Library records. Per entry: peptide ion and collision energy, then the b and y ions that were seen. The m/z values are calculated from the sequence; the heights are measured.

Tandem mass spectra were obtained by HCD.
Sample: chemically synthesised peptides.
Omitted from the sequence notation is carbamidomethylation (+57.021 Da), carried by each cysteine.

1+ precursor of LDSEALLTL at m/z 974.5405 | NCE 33
229.118 153 b2
233.150 168 y2
316.150 153 b3
346.234 26 y3
445.193 158 b4
516.230 999 b5
629.314 414 b6
742.398 51 b7

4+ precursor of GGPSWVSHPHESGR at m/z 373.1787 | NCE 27
115.050 221 b2
160.090 23 y3++
175.119 150 y1
232.140 91 y2
293.141 153 y5++
319.172 252 y3
335.834 27 y9+++
341.667 599 y6++
397.860 75 y10+++
410.196 232 y7++
426.871 132 y11+++
448.215 285 y4
453.712 435 y8++
459.222 178 y12+++
503.247 999 y9++
585.274 178 y5
586.268 39 b11++
596.286 209 y10++
639.802 337 y11++
682.327 974 y6
906.418 117 y8

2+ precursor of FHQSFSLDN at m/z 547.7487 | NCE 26
133.061 999 y1
248.088 804 y2
285.135 153 b2
361.172 79 y3
367.666 41 b6++
413.193 169 b3
424.208 53 b7++
448.204 69 y4
481.722 107 b8++
500.225 118 b4
647.294 239 b5
734.326 415 b6
847.410 424 b7
962.437 943 b8

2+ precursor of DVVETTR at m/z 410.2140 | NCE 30
175.119 105 y1
215.103 288 b2
276.167 17 y2
303.166 25 y5++
377.214 279 y3
506.257 507 y4
605.325 999 y5

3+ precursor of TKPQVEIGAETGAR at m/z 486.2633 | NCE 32
152.092 4 y3++
175.119 134 y1
202.616 38 y4++
228.134 23 b4++
230.150 144 b2
246.156 33 y2
267.138 13 y5++
277.668 20 b5++
302.656 12 y6++
303.178 312 y3
327.203 3 b3
331.167 5 y7++
342.190 66 b6++
387.709 15 y8++
398.732 7 b7++
404.225 679 y4
427.243 17 b8++
455.261 59 b4
533.268 509 y5
554.330 97 b5
604.305 257 y6
606.317 16 b12++
614.320 44 y12++
661.326 999 y7
678.367 8 y13++
683.372 300 b6
774.410 227 y8
796.456 42 b7
853.478 101 b8
903.453 69 y9
924.515 49 b9
1002.521 52 y10
1053.557 14 b10
1130.580 5 y11

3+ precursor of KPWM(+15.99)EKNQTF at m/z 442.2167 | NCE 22
166.086 999 y1
226.155 219 b2
267.134 127 y2
280.138 30 b4++
319.169 12 y5++
344.660 18 b5++
408.707 16 b6++
412.234 53 b3
465.729 90 b7++
529.758 464 b8++
550.247 36 y8++
559.270 55 b4
580.282 932 b9++
637.330 22 y5
688.312 87 b5
766.373 19 y6
816.407 39 b6
913.408 13 y7

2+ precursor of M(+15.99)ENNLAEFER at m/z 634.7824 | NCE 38
175.119 999 y1
277.085 239 b2
304.162 176 y2
391.128 113 b3
451.230 547 y3
505.171 55 b4
580.273 408 y4
651.310 895 y5
764.394 291 y6
878.437 187 y7
992.480 215 y8
1121.522 29 y9

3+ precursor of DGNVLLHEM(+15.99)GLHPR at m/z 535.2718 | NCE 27
173.056 137 b2
175.119 30 y1
272.172 195 y2
287.099 319 b3
386.167 109 b4
409.231 105 y3
428.211 37 y7++
496.740 402 y8++
553.282 545 y9++
579.336 44 y5
609.824 999 y10++
659.358 481 y11++
716.380 192 y12++
744.891 54 y13++
855.414 116 y7
992.473 32 y8